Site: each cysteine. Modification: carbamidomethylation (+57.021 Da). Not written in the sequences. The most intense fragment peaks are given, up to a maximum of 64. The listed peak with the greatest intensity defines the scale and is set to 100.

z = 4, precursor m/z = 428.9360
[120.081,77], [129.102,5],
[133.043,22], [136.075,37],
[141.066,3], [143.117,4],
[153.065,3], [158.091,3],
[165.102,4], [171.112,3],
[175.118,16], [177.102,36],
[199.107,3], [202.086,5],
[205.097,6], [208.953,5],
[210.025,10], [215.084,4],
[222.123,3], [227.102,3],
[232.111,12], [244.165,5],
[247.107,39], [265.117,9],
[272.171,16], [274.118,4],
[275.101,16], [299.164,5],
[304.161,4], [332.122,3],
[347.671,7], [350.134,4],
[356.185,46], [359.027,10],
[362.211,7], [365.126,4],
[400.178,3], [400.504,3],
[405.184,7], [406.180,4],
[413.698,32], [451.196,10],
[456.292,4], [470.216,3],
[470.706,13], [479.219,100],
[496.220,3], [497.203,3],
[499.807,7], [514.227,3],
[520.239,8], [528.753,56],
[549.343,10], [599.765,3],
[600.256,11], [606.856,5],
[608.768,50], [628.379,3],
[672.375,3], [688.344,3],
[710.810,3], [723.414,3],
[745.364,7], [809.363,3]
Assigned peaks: 175.118 is y1, 304.161 is y2, 299.164 is y4(2+), 356.185 is y5(2+), 413.698 is y6(2+), 479.219 is y7(2+), 528.753 is y8(2+), 608.768 is y9(2+), 406.180 is y9(3+), 710.810 is y11(2+), 350.134 is b3, 497.203 is b4, 158.091 is y1-NH3, 222.123 is y3-NH3(2+), 347.671 is y5-NH3(2+), 809.363 is y6-NH3, 405.184 is y6-NH3(2+), 470.216 is y7-H2O(2+), 470.706 is y7-NH3(2+), 520.239 is y8-NH3(2+), 599.765 is y9-H2O(2+), 600.256 is y9-NH3(2+), 275.101 is b2-H2O, 332.122 is b3-H2O, 265.117 is a2, 177.102 is int(GF-CO), 205.097 is int(GF), 365.126 is int(GFC), 120.081 is imm F, 133.043 is imm C(cam), 136.075 is imm Y
What it could be: {"EYGFCVMDNHRER": "99%"}
PTMs: only the fixed ones
Error: -2.7 ppm
Intensity explained: 74%
Organism: Mus musculus
Precursor neutral mass: 1711.715 Da
Order taken from the database: E1-Y2, H10-R11

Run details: Taxonomy: Mus musculus. MS instrument: Q Exactive Plus.